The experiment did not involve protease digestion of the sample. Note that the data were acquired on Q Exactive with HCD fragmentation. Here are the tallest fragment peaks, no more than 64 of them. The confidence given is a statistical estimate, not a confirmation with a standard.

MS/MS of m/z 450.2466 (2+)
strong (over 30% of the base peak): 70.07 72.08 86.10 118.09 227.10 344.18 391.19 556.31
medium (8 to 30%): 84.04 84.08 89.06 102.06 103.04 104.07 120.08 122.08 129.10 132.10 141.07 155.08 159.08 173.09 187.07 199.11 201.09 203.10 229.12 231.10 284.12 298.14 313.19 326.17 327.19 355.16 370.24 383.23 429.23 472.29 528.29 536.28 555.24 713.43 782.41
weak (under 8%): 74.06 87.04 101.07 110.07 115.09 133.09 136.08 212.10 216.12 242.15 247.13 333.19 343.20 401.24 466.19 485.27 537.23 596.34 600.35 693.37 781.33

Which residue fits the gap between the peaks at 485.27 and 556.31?
The spacing comes out at 71.04. That corresponds to alanine (A), residue mass 71.04.

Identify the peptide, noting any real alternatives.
{"GEKGLAPEV": "very high"}

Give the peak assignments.
immonium P	70.07
immonium V	72.08
immonium E-H2O	84.04
immonium K-NH3	84.08
immonium L/I	86.10
immonium E	102.06
y1	118.09
a2	159.08
b2	187.07
int PE-CO	199.11
int PE	227.10
y2-H2O	229.12
int GLA	242.15
y2	247.13
b3-NH3	298.14
y3-H2O	326.17
b7++	327.19
y3	344.18
b4-NH3	355.16
int KGLA	370.24
b5	485.27
b6	556.31
b8	782.41

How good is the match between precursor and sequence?
The theoretical value, m/z 450.2453, yields a relative error of +2.9 ppm.

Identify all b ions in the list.
b2, b5, b6, b7 and b8.

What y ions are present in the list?
y1, y2 and y3.

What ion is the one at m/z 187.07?
You are looking at b2 at m/z 187.07, which corresponds to the first 2 residues (GE), charge 1+.